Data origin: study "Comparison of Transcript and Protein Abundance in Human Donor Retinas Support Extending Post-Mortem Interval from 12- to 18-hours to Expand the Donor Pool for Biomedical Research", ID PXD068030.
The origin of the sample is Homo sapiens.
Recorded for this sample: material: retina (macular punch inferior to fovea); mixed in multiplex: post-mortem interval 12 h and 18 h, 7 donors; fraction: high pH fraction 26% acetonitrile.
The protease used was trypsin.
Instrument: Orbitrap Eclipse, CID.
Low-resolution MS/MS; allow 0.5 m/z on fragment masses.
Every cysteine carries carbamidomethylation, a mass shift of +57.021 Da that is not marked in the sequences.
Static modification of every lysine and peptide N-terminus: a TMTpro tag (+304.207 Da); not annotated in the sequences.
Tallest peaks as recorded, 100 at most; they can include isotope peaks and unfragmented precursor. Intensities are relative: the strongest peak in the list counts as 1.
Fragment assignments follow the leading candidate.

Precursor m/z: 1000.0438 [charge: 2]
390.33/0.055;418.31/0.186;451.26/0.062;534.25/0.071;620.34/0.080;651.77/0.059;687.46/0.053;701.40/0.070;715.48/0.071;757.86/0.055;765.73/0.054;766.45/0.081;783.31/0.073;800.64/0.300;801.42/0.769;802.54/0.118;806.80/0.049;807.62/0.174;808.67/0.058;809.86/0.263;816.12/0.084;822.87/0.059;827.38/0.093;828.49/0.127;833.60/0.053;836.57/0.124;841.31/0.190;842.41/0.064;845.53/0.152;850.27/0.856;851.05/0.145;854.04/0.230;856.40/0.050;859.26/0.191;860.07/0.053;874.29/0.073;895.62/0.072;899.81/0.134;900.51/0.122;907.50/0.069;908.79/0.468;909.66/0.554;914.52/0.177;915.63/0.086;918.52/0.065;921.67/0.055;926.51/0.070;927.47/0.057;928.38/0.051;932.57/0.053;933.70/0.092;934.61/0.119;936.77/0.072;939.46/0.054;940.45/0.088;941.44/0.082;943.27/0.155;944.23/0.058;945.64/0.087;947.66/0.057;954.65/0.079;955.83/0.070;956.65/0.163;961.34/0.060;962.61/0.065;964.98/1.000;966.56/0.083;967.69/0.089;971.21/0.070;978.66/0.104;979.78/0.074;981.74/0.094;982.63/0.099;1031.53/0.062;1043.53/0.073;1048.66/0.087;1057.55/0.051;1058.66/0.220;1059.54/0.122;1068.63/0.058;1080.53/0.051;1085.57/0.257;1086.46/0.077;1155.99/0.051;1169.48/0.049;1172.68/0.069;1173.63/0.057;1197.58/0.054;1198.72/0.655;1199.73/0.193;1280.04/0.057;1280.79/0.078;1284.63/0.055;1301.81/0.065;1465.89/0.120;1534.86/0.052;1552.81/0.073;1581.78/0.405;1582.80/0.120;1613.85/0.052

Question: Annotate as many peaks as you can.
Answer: y4 at 534.25, y7 +PGL at 801.42, y8 +L at 914.52, y9 +E at 1043.53, y11 +LQ at 1284.63, y14 +PAE at 1581.78, b1 +L at 418.31, b4 +PAE at 715.48, b5 +L at 828.49, b6 +Q at 956.65, b7 +E at 1085.57, b8 +L at 1198.72, b11 +PGL at 1465.89, b12 +S at 1552.81, b13^2 +H at 845.53, b14^2 +Q at 909.66, y7-H2O at 783.31, b7-NH3 at 1068.63, b12-H2O at 1534.86, a1 at 390.33, a4 at 687.46, y7 13C at 802.54, y8 13C at 915.63, b7 13C at 1086.46, b8 13C at 1199.73, y14 13C at 1582.80

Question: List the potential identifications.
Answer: LPAELQELPGLSHQY, 99%

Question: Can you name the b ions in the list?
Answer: b1, b4, b5, b6, b7, b8, b11, b12, b13 and b14.

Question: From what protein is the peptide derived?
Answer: DNA repair nuclease/redox regulator APEX1 (APEX1, P27695), residues 104 to 118.

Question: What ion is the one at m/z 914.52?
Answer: m/z 914.52 is identified as y8, representing the last 8 residues (LPGLSHQY), charge 1+.

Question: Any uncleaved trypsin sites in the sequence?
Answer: No missed cleavages.